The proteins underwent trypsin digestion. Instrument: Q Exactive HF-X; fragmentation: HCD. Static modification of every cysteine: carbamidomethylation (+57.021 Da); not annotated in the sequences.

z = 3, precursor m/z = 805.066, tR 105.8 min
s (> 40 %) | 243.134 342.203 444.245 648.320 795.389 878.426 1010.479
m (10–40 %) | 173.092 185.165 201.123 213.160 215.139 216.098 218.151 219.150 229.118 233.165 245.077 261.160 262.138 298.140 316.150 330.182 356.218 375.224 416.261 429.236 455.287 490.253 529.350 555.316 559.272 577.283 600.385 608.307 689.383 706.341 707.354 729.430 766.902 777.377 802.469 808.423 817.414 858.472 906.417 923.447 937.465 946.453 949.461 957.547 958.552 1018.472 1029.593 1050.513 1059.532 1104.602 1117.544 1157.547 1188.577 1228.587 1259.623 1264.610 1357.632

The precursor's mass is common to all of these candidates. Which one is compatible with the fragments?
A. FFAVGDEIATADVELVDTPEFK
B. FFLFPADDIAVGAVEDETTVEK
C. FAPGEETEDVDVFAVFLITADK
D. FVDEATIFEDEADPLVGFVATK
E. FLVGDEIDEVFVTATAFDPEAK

The answer is E. Counting the matched b and y ions gives 1 for A, 1 for B, 1 for C, 1 for D and 12 for E.

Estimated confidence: 99%
Peak labels: 201.123 = y2-NH3; 218.151 = y2; 233.165 = a2; 261.160 = b2; 298.140 = PEA internal; 444.245 = y4; 559.272 = y5; 706.341 = y6; 777.377 = y7; 878.426 = y8; 949.461 = y9; 1018.472 = b9; 1050.513 = y10; 1117.544 = b10; 1264.610 = b11
Apparently also in the isolation window: LELAQFDELEAFSQFASDLDK (3+, m/z 806.06): 243.134 = b2; 262.138 = y2; 356.218 = b3; 375.224 = y3; 490.253 = y4; 555.316 = b5; 577.283 = y5; 648.320 = y6; 795.389 = y7; 817.414 = b7; 923.447 = y8; 946.453 = b8; 1010.479 = y9; 1059.532 = b9; 1157.547 = y10; 1188.577 = b10; 1228.587 = y11; 1259.623 = b11; 1357.632 = y12